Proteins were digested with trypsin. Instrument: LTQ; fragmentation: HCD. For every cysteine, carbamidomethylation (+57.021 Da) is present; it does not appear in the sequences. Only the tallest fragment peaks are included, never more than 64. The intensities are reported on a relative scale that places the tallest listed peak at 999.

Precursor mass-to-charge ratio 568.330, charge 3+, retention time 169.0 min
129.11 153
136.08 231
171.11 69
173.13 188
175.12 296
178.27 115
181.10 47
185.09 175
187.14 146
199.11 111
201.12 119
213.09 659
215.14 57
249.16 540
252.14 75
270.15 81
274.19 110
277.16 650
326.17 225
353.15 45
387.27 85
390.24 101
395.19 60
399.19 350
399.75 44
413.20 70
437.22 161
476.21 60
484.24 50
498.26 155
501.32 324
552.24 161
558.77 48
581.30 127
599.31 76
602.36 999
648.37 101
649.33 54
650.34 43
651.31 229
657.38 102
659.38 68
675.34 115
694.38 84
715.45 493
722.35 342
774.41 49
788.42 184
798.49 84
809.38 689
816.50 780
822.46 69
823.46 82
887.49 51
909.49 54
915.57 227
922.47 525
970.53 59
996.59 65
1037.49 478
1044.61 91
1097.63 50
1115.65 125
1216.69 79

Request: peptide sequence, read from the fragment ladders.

The 3+ precursor at m/z 568.330 corresponds to a neutral mass of 1701.968 Da.

Starting from water plus a proton (19.018), the y series reads from the C-terminus:
y1 175.12: +156.10 = R
y2 274.19: +99.07 = V
y3 387.27: +113.08 = L/I
y4 501.32: +114.05 = N
y5 602.36: +101.04 = T
y6 715.45: +113.09 = L/I
y7 816.50: +101.05 = T
y8 915.57: +99.07 = V
y9 1044.61: +129.04 = E
y10 1115.65: +71.04 = A
y11 1216.69: +101.04 = T
Gap between the last y ion and the whole peptide (MH+): 486.29 = residues left unassigned

b fragments, read from the N-terminus, starting with one proton (1.007):
b2 277.16: +276.15 = maybe L/I + Y; order not shown
b3 390.24: +113.08 = L/I
b? 659.38: +269.14 = residues left unassigned
b? 788.42: +129.04 = E
b? 887.49: +99.07 = V

From b 390.24, y 1216.69 and the neutral mass: 97.05 = P

Putting the steps together: [276.15 Da]LPTAEVTLTNLVR. This is not a full sequence. Each L may be isoleucine.

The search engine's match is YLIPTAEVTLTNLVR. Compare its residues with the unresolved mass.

YL accounts for the 276.15 gap (calc. 276.147).
The whole peptide comes to 1701.967 Da, against 1701.968 measured.

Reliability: 0.99
Assigned peaks:
  602.36 y5
  816.50 y7
  277.16 b2
  249.16 a2
  715.45 y6
  399.19 int(PTAE)
  501.32 y4
  175.12 y1
  136.08 imm. Y
  915.57 y8
  173.13 int(VT-CO)
  788.42 b7
  498.26 int(PTAEV)
  187.14 int(TL-CO)
  1115.65 y10
  201.12 int(VT)
  199.11 int(PT)
  274.19 y2
  657.38 y12^2
  648.37 y12-H2O^2
  390.24 b3
  1044.61 y9
  387.27 y3
  798.49 y7-H2O
  270.15 int(PTA)
  1216.69 y11
  599.31 int(PTAEVT)
  252.14 int(PTA-H2O)
  171.11 int(PT-CO)
  659.38 b6
  970.53 b9-H2O
  215.14 int(TL)
  887.49 b8
  1097.63 y10-H2O
  181.10 int(PT-H2O)
  399.75 y7-H2O^2